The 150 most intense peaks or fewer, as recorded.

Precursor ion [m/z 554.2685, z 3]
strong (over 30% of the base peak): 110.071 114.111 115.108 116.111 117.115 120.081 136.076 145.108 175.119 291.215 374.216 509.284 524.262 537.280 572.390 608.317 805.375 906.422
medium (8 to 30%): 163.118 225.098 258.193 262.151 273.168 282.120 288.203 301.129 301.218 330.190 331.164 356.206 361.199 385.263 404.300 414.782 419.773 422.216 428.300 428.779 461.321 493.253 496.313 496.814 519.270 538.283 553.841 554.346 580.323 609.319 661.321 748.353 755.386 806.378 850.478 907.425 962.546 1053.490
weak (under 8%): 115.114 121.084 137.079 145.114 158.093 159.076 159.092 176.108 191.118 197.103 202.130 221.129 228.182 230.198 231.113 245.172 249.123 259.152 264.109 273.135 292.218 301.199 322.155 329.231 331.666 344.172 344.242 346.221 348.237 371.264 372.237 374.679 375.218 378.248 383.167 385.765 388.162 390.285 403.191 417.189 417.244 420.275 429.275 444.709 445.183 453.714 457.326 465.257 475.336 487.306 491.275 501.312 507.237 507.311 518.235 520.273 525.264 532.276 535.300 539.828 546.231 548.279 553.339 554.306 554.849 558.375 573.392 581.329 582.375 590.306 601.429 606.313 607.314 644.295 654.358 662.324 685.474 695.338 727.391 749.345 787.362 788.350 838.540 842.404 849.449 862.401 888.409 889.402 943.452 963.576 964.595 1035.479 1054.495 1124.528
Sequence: [+144.1021]-GATYAFTGSHYWR
Est. probability: 0.99
Modifications: an iTRAQ 4-plex tag on the N-terminus
Theoretical neutral mass: 1659.7916 Da
Precursor mass error: -4.8 ppm
Backbone bonds with an ion: 12 of 12
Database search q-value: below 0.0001
Protein: Hemopexin (Hpx, Q91X72)
Organism: Mus musculus
Measured neutral mass: 1659.784 Da
Stretches of unproven order: none
Explained peaks: {"120.08": "imm F", "608.32": "b5", "116.11": "reporter ion", "117.12": "reporter ion", "537.28": "b4", "114.11": "reporter ion", "115.11": "reporter ion", "110.07": "imm H", "805.38": "y6", "136.08": "imm Y", "524.26": "y3", "906.42": "y7", "175.12": "y1", "374.22": "b3", "509.28": "a4", "145.11": "whole tag", "356.21": "b3-H2O", "519.27": "b4-H2O", "661.32": "y4", "331.16": "y4++", "361.20": "y2", "748.35": "y5", "806.38": "y6 isotope", "1053.49": "y8", "609.32": "b5 isotope", "907.43": "y7 isotope", "282.12": "internal-GSH", "273.17": "b2", "538.28": "b4 isotope", "755.39": "b6", "580.32": "a5", "301.13": "internal-HY", "225.10": "internal-SH", "445.18": "internal-GSHY", "525.26": "y3 isotope", "158.09": "y1-NH3", "453.71": "y7++", "1124.53": "y9", "403.19": "y6++", "888.41": "y7-H2O", "581.33": "a5 isotope", "346.22": "a3", "231.11": "internal-FT-H2O", "374.68": "y5++", "662.32": "y4 isotope", "344.17": "y2-NH3", "727.39": "a6", "1054.50": "y8 isotope", "159.09": "imm W", "273.14": "internal-HY-CO", "121.08": "imm F isotope", "221.13": "internal-FT-CO", "788.35": "y6-NH3", "375.22": "b3 isotope", "383.17": "internal-TGSH", "507.24": "y3-NH3", "388.16": "internal-SHY", "644.30": "y10++", "590.31": "b5-H2O", "202.13": "b1", "245.17": "a2", "331.67": "y4++ isotope", "264.11": "internal-GSH-H2O", "520.27": "b4-H2O isotope", "115.11": "reporter ion", "159.08": "internal-TG", "787.36": "y6-H2O", "137.08": "imm Y isotope", "444.71": "y7-H2O++", "197.10": "internal-SH-CO", "249.12": "internal-FT", "1035.48": "y8-H2O"}

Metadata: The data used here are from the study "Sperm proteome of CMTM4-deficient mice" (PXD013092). Sample from Mus musculus. Sample conditions: material: sperm; itraq mix: Cmtm4 knockout and wild type. Protease: trypsin. Note that the instrument was Q Exactive.